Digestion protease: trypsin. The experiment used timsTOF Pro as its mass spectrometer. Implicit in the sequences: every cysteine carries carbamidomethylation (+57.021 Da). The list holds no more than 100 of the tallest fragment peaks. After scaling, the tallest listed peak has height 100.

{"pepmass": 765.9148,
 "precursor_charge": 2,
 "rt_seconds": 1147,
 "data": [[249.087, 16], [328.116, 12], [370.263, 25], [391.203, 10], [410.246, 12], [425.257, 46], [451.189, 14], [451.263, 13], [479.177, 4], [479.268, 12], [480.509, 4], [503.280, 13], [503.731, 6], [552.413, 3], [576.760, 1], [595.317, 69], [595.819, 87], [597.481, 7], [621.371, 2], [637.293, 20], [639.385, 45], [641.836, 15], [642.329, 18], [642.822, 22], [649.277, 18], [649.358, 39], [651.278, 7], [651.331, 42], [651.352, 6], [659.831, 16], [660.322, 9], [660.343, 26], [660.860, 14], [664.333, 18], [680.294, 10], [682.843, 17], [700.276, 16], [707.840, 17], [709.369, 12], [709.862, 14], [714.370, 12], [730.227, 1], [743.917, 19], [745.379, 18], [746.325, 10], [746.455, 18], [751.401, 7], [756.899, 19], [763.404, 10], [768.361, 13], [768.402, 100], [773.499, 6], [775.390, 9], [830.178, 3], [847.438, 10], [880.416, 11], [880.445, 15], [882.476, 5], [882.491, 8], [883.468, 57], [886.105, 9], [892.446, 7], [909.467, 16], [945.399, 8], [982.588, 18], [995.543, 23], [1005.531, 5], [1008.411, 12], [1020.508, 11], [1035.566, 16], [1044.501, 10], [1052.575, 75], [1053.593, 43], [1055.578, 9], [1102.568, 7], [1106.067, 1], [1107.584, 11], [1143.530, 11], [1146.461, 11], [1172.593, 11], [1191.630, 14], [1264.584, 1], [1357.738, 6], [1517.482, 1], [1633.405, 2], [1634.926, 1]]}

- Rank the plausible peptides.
  LVEHGLNETIHIR - 99%

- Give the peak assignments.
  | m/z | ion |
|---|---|
| 425.257 | y3 |
| 639.385 | y5 |
| 882.476 | y7 |
| 995.543 | y8 |
| 1052.575 | y9 |
| 595.317 | y10²⁺ |
| 659.831 | y11²⁺ |
| 709.369 | y12²⁺ |
| 649.358 | b6 |
| 763.404 | b7 |
| 892.446 | b8 |
| 621.371 | y5-H2O |
| 751.401 | y6-NH3 |
| 1035.566 | y9-NH3 |
| 1172.593 | y10-NH3 |
| 651.331 | y11-NH3²⁺ |
| 745.379 | b7-H2O |
| 756.899 | parent-H2O²⁺ |
| 595.819 | y10²⁺ isotope |

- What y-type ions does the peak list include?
  y3, y5, y7, y8, y9, y10, y11 and y12.

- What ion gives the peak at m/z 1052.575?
  m/z 1052.575 = y9; the last 9 residues (GLNETIHIR), charge 1+.

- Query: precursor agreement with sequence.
  The calculated m/z comes out at 765.9230, for an error of -10.7 ppm.

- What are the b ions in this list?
  b6, b7 and b8.